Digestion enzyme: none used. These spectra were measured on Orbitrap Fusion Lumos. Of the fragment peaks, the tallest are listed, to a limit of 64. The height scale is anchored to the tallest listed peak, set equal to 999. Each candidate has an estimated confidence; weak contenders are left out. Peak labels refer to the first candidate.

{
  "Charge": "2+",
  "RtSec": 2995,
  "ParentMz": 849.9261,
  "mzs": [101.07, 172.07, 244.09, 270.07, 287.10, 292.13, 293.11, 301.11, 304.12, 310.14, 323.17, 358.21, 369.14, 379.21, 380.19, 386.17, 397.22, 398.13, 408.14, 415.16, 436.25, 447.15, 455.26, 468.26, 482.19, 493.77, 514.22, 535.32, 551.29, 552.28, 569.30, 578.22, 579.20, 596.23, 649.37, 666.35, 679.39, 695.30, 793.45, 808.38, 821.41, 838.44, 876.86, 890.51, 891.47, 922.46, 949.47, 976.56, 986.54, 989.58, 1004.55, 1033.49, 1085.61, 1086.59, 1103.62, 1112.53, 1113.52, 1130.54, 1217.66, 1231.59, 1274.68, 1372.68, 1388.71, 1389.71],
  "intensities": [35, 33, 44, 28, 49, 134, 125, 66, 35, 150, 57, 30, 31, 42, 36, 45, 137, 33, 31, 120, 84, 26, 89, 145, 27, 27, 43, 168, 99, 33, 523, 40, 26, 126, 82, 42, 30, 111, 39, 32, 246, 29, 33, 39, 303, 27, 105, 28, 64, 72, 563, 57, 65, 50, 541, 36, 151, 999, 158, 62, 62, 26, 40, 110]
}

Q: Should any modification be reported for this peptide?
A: Negative.

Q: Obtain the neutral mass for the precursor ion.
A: 1697.838 Da. Working: subtract the proton mass 1.00728 from the m/z, then multiply by 2.

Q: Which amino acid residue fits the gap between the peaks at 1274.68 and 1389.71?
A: The gap comes to 115.03. The residue that fits is aspartate (D), residue mass 115.03.

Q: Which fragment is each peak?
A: y2 (310.14), y4 (482.19), y5 (596.23), y6 (695.30), y7 (808.38), y9 (1033.49), y10 (1130.54), y11 (1231.59), y15^2 (821.41), b2 (172.07), b4 (397.22), b5 (468.26), b6 (569.30), b7 (666.35), b9 (891.47), b10 (1004.55), b11 (1103.62), b12 (1217.66), b13 (1274.68), b14 (1389.71), y2-H2O (292.13), y2-NH3 (293.11), y3-NH3 (408.14), y5-H2O (578.22), y5-NH3 (579.20), y10-H2O (1112.53), y10-NH3 (1113.52), b4-H2O (379.21), b4-NH3 (380.19), b6-H2O (551.29), b6-NH3 (552.28), b10-H2O (986.54), b10-H2O^2 (493.77), b11-H2O (1085.61), b11-NH3 (1086.59), b14-NH3 (1372.68), a10 (976.56), int. DQ (244.09), int. NGD (287.10), int. GDQ (301.11), int. PPQ (323.17), int. VNGD (386.17), int. NGDQ (415.16), int. PPQI (436.25), int. QIVN (455.26), int. PPQIV (535.32), int. PPQIVN (649.37), imm(Q) (101.07)

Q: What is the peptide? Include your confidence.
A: GNPKATPPQIVNGDQY
Assignment confidence: very strong

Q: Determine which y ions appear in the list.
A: y2, y4, y5, y6, y7, y9, y10, y11 and y15.

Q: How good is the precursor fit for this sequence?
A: Error +0.2 ppm vs. calculated m/z 849.9259.

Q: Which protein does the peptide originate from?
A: SH3 domain-binding glutamic acid-rich-like protein 3 (SH3BGRL3, Q9H299, Homo sapiens), residues 55 to 70.